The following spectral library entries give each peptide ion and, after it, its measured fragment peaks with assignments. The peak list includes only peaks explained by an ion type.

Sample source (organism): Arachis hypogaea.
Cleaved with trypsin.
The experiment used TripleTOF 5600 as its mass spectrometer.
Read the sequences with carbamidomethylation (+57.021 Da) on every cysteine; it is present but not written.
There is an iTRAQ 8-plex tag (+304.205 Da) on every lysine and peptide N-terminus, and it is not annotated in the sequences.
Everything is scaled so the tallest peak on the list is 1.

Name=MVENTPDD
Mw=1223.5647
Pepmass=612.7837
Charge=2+
m/e,rel. int.,assignment
249.0696,0.076,y2
328.1176,0.149,y3-H2O
346.1264,1.000,y3
408.2567,0.120,a1
436.2525,0.435,b1
444.2129,0.053,int. VENT
664.3665,0.247,b3
778.4035,0.318,b4
861.4388,0.213,b5-H2O
879.4581,0.348,b5
Probability: 95%

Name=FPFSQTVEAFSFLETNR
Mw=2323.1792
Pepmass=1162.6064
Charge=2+
m/e,rel. int.,assignment
175.1181,0.051,y1
305.2098,0.169,whole tag
390.2155,0.099,y3
424.2831,0.157,a1
452.2778,1.000,b1
460.2152,0.047,int. PFSQ
519.2578,0.063,y4
632.3245,0.047,y5
696.3992,0.075,b3
866.4324,0.055,y7
911.4905,0.039,b5
995.5005,0.102,b6-NH3
1013.5140,0.098,y8
1084.5327,0.153,y9
1111.6055,0.077,b7
1153.5945,0.071,parent-H2O 2+
1213.5793,0.067,y10
1240.6537,0.040,b8
1311.6879,0.039,b9
1312.6519,0.098,y11
1413.6932,0.055,y12
Probability: 99%

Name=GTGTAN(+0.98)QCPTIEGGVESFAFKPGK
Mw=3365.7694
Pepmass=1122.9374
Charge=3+
m/e,rel. int.,assignment
133.0435,0.069,imm C(cam)
451.3141,0.139,y1
463.2862,0.081,b2
520.3024,0.090,b3
605.3868,1.000,y3
621.3453,0.158,b4
692.3865,0.192,b5
807.4047,0.531,b6
935.4642,0.299,b7
1037.7134,0.129,y4
1095.5076,0.211,b8
1184.7598,0.118,y5
1255.7882,0.114,y6
1293.6110,0.095,b10
1489.8883,0.089,y8
Probability: 95%

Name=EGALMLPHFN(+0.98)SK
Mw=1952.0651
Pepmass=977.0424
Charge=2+
m/e,rel. int.,assignment
235.1177,0.116,int. PH
305.2132,0.163,whole tag
434.2488,0.355,b1
451.3162,0.349,y1
491.2730,0.145,b2
534.3188,0.115,a3
538.3447,1.000,y2
653.3815,0.208,y3
675.3926,0.127,b4
806.4356,0.500,b5
919.5022,0.302,y5-H2O
919.5320,0.535,b6
920.4904,0.139,y5-NH3
968.0261,0.198,parent-H2O 2+
1034.5529,0.769,y6
1391.7761,0.098,y9
1415.7227,0.139,b10
Probability: 99%